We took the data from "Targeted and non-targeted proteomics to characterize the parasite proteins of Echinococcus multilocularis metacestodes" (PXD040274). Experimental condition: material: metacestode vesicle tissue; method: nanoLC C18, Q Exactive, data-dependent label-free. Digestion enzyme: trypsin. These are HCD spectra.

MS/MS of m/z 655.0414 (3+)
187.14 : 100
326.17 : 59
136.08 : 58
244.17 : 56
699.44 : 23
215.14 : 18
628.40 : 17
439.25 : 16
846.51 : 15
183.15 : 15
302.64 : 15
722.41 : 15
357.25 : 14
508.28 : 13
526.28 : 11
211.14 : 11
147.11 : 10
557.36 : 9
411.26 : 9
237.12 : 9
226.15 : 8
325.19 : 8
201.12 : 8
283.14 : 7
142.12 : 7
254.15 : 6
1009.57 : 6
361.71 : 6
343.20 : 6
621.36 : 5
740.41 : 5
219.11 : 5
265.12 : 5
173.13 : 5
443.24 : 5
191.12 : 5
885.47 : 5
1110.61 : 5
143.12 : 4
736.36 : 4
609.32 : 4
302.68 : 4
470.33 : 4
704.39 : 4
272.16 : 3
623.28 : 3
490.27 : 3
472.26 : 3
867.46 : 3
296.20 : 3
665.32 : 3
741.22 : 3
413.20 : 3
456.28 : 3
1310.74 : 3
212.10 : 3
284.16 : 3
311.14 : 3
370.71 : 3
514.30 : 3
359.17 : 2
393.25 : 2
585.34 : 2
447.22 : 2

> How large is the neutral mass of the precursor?
Taking the proton mass 1.00728 off the m/z and then multiplying by 3 gives 1962.102 Da.

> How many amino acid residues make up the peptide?
Residue count: 18.

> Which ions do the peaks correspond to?
y1 147.11 | y2 244.17 | y3 357.25 | y4 470.33 | y5 557.36 | y6 628.40 | y7 699.44 | y8 846.51 | y9 1009.57 | y10 1110.61 | y12 1310.74 | y17(3+) 621.36 | b2 215.14 | b7 740.41 | y2-18 226.15 | b7-18 722.41 | a2 187.14 | internal IS-28 173.13 | internal IP-28 183.15 | internal FA-28 191.12 | internal IS 201.12 | internal IP 211.14 | internal FA 219.11 | internal TY-28 237.12 | internal ASI-18 254.15 | internal TY 265.12 | internal ASI 272.16 | internal YF-28 283.14 | internal YF 311.14 | internal PLD 326.17 | internal AASI 343.20 | internal IPLD 439.25 | internal PLDIS 526.28 | Imm-Y 136.08

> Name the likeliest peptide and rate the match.
TIPLDISITYFAASILPK
Estimated confidence: very high